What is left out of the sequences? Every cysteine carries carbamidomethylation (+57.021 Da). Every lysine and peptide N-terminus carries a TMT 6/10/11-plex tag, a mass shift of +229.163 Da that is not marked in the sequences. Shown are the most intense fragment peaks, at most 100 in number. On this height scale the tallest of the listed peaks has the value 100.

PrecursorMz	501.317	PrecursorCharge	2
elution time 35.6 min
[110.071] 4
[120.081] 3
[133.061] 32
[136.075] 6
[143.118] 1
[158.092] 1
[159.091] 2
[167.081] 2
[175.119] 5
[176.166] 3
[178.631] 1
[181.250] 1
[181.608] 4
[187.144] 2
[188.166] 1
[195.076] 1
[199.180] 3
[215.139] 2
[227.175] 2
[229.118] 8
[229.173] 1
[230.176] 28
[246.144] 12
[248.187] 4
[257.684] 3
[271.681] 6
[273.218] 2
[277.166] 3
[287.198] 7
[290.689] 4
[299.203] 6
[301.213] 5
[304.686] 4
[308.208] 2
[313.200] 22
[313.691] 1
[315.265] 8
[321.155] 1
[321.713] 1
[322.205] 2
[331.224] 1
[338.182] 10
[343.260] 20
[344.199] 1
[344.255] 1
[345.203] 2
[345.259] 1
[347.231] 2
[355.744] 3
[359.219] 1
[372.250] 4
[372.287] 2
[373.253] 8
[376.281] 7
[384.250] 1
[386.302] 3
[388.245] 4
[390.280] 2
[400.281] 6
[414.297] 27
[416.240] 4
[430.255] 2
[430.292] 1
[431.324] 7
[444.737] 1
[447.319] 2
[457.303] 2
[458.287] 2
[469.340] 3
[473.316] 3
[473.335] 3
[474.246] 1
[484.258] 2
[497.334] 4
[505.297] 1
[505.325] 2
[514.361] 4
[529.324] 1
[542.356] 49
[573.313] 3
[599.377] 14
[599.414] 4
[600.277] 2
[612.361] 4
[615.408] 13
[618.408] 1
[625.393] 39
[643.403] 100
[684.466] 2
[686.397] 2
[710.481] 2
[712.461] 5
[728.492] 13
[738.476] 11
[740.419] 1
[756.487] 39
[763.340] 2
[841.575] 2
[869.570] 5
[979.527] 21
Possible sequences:
1. IAQTLLN (very high)
PTMs: only the fixed ones; Elemental formula: C42[13C]4H81N10[15N]O13; Monoisotopic mass: 1000.6120 Da; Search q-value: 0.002; Source protein: cAMP-activated global transcriptional regulator CRP (crp, P0ACK0); Location: 144-150; Species: Escherichia coli; Observed mass: 1000.619 Da; Order not fixed by the main ion series: none
Peak identities: y1 = 133.061 | y2 = 246.144 | b1 = 343.260 | b2 = 414.297 | b3 = 542.356 | b4 = 643.403 | b5 = 756.487 | b6 = 869.570 | y2-17 = 229.118 | b4-18 = 625.393 | b5-18 = 738.476 | a1 = 315.265 | a2 = 386.302 | a3 = 514.361 | a4 = 615.408 | a5 = 728.492 | a6 = 841.575 | int. TL-28 = 187.144 | int. LL-28 = 199.180 | int. TL = 215.139 | int. LL = 227.175

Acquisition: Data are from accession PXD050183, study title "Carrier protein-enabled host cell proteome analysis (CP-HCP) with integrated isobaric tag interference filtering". The sample was prepared from Escherichia coli. The sample: strain: DH5-alpha; material: cell lysate digest; medium: LB broth. The protein sample was treated with trypsin for digestion. Fragment spectra were generated by HCD and measured on Orbitrap Fusion.